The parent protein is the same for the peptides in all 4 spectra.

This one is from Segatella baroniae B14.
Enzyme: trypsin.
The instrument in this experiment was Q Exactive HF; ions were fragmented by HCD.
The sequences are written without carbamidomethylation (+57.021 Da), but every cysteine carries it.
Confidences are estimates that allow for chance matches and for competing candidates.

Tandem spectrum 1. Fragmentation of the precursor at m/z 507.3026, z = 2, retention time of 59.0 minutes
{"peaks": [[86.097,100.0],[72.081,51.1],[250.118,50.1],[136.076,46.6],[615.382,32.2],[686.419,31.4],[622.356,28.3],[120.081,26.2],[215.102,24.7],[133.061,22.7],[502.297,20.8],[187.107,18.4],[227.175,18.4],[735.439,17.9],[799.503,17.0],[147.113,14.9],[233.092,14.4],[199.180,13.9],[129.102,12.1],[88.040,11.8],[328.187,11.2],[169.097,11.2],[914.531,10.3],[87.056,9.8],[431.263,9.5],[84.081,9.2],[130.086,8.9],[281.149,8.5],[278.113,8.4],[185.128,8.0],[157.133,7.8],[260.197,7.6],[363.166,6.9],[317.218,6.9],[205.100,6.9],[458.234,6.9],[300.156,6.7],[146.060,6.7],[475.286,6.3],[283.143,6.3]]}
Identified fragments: 147.113 -> y1 +K | 260.197 -> y2 +L | 317.218 -> y3 +G | 431.263 -> y4 +N | 502.297 -> y5 +A | 615.382 -> y6 +L | 686.419 -> y7 +A | 799.503 -> y8 +L | 914.531 -> y9 +D | 215.102 -> b2 +VD | 328.187 -> b3 +L | 129.102 -> y1-18 | 130.086 -> y1-17 | 187.107 -> a2 | 157.133 -> internal-LA-28 | 185.128 -> internal-LA | 300.156 -> internal-DLA | 72.081 -> imm(V) | 84.081 -> imm(K-17) | 86.097 -> imm(L/I) | 87.056 -> imm(N) | 88.040 -> imm(D)
Candidate peptides: {"VDLALANGLK": "confident"}

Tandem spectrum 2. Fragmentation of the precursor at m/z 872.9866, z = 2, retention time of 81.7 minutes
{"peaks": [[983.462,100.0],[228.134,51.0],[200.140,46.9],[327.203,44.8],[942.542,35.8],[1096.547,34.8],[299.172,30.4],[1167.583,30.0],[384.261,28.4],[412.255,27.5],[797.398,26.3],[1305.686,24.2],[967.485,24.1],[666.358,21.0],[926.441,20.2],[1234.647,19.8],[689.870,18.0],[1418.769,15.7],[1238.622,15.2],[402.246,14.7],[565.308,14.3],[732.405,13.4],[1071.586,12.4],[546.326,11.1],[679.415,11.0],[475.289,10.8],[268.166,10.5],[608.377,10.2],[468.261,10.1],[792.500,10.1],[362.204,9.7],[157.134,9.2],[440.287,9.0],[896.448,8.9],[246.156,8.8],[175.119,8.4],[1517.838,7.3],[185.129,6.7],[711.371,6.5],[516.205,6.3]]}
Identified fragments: 362.204 -> y4 | 475.289 -> y5 +I | 546.326 -> y6 +A | 732.405 -> y7 +W | 942.542 -> y9 +PI | 1071.586 -> y10 +E | 1234.647 -> y11 +Y | 1305.686 -> y12 +A | 1418.769 -> y13 +I | 1517.838 -> y14 +V | 228.134 -> b2 +NI | 327.203 -> b3 +V | 440.287 -> b4 +I | 200.140 -> a2 | 468.261 -> internal-PIWA
Candidate peptides: {"NIVIAYEPIWAIGTGK": "confident"}
Likely co-fragmented peptide: ALGGLPVALTNDANAAALGEMTYGVAR, charge 3, m/z 872.79; its peaks: 175.119 -> y1 | 185.129 -> b2 | 246.156 -> y2 | 299.172 -> b4 | 402.246 -> y4 | 412.255 -> b5 | 565.308 -> y5 | 608.377 -> b7 | 666.358 -> y6 | 679.415 -> b8 | 792.500 -> b9 | 797.398 -> y7 | 926.441 -> y8 | 983.462 -> y9 | 1096.547 -> y10 | 1167.583 -> y11 | 1238.622 -> y12

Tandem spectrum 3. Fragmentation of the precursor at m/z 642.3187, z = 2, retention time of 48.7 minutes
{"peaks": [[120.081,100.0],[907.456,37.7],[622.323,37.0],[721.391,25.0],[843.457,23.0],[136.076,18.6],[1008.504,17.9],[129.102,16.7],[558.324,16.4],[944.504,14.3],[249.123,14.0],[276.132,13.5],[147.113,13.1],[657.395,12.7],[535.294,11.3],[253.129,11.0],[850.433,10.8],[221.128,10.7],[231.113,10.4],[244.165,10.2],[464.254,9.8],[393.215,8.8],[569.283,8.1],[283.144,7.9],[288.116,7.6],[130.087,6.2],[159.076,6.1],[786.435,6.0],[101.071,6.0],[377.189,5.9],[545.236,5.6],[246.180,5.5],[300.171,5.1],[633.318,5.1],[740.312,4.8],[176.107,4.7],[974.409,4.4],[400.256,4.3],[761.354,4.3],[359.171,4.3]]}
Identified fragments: 147.113 -> y1 +K | 246.180 -> y2 +V | 393.215 -> y3 +M(+15.99) | 464.254 -> y4 +A | 535.294 -> y5 +A | 622.323 -> y6 +S | 721.391 -> y7 +V | 850.433 -> y8 +E | 907.456 -> y9 +G | 1008.504 -> y10 +T | 276.132 -> b3 +GAF | 129.102 -> y1-18 | 130.087 -> y1-17 | 400.256 -> y4-64 | 558.324 -> y6-64 | 657.395 -> y7-64 | 786.435 -> y8-64 | 843.457 -> y9-64 | 944.504 -> y10-64 | 569.283 -> y11-18^2 | 359.171 -> b4-18 | 545.236 -> b6-18 | 101.071 -> a2 | 633.318 -> precursor-18^2 | 159.076 -> internal-TG | 221.128 -> internal-FT-28 | 231.113 -> internal-FT-18 | 249.123 -> internal-FT | 120.081 -> imm(F)
Candidate peptides: {"GAFTGEVSAAM(+15.99)VK": "confident"}

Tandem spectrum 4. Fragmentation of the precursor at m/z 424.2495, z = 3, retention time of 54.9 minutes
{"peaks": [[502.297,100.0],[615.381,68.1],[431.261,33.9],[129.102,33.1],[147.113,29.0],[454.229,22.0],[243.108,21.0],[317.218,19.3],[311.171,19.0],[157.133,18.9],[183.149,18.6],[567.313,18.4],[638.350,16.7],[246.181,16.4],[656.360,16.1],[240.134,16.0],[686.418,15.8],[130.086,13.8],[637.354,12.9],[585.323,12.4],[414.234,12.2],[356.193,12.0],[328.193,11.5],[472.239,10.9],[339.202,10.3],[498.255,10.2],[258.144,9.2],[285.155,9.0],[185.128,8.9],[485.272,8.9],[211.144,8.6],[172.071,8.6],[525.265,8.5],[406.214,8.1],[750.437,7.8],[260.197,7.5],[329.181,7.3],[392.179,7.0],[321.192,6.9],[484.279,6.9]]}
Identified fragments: 147.113 -> y1 +K | 260.197 -> y2 +L | 317.218 -> y3 +G | 431.261 -> y4 +N | 502.297 -> y5 +A | 615.381 -> y6 +L | 686.418 -> y7 +A | 258.144 -> b2 +EK | 472.239 -> b4 +VD | 585.323 -> b5 +L | 656.360 -> b6 +A | 129.102 -> y1-18 | 130.086 -> y1-17 | 414.234 -> y4-17 | 485.272 -> y5-17 | 240.134 -> b2-18 | 339.202 -> b3-18 | 454.229 -> b4-18 | 567.313 -> b5-18 | 638.350 -> b6-18 | 157.133 -> internal-LA-28 | 172.071 -> internal-NG | 185.128 -> internal-LA | 243.108 -> internal-ANG | 285.155 -> internal-NGL | 356.193 -> internal-LANG
Candidate peptides: {"EKVDLALANGLK": "confident"}

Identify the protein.
Triosephosphate isomerase (tpiA_2, D8DVS6).

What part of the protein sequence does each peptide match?
GAFTGEVSAAMVK (73-85), EKVDLALANGLK (112-123), VDLALANGLK (114-123), NIVIAYEPIWAIGTGK (162-177).

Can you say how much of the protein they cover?
41/252 residues (16%).